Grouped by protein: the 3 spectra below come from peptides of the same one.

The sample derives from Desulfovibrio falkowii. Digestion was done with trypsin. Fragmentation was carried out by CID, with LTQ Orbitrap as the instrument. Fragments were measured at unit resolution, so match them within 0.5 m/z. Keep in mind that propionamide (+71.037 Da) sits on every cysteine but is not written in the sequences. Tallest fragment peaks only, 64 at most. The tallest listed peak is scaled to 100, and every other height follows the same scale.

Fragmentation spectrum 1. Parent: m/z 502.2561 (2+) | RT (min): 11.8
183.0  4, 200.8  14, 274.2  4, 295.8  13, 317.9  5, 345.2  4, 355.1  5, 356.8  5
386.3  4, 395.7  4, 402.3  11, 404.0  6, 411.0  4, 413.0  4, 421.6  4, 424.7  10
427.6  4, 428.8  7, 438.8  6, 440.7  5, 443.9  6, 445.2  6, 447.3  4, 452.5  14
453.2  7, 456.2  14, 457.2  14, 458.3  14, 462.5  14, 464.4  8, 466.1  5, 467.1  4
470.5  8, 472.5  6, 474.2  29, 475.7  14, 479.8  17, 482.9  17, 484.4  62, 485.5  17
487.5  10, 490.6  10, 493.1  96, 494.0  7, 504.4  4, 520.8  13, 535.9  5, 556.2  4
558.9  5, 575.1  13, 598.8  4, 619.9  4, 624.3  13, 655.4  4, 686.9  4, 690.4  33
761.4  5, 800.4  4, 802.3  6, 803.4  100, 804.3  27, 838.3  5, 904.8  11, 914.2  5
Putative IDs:
1. VTLDQENGK, confident, 99%
Peak assignments: 183.0 is b2-H2O, 402.3 is y7^2+, 447.3 is y4, 493.1 is parent-H2O^2+, 575.1 is y5, 690.4 is y6, 800.4 is b7, 803.4 is y7, 804.3 is y7 isotope

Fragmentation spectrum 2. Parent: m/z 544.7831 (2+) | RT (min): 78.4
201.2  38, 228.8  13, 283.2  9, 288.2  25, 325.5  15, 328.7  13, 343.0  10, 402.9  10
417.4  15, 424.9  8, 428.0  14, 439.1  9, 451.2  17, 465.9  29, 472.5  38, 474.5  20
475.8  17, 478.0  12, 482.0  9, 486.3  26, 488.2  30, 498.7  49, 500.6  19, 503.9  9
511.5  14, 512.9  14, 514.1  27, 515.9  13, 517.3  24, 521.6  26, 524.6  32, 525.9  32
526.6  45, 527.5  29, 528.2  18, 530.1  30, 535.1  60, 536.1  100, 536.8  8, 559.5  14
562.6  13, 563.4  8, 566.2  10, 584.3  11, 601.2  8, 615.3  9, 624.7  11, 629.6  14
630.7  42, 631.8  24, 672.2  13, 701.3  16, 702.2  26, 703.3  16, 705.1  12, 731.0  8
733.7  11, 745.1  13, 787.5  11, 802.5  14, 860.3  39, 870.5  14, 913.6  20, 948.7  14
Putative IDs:
1. DIDDASALLR, confident, 98%
Peak assignments: 201.2 is a2, 288.2 is y2, 472.5 is y4, 530.1 is b5, 536.1 is parent-H2O^2+, 860.3 is y8

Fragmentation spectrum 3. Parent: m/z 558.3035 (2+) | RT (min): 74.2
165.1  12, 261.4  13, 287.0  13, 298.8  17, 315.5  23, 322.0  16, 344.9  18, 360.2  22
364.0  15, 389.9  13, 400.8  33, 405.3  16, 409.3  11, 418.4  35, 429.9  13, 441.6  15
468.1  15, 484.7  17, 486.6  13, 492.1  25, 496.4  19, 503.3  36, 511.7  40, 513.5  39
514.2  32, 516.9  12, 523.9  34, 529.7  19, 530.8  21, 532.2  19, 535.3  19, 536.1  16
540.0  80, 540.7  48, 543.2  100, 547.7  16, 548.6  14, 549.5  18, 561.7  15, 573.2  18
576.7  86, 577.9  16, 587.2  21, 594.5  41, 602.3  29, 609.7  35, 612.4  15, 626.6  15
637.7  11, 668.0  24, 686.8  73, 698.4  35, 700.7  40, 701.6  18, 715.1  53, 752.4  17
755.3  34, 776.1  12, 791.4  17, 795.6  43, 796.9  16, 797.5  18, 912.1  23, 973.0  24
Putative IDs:
1. DGDIILAVDGK, fairly confident, 95%
Peak assignments: 418.4 is y4, 514.2 is b5, 549.5 is parent-H2O^2+, 602.3 is y6, 698.4 is b7, 715.1 is y7, 797.5 is b8

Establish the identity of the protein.
Probable periplasmic serine endoprotease DegP-like (Defa_11790, A0ABQ0E7R8).

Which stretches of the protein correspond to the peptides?
VTLDQENGK (120-128), DGDIILAVDGK (311-321), DIDDASALLR (322-331).

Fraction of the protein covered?
30 out of 475 residues (6%).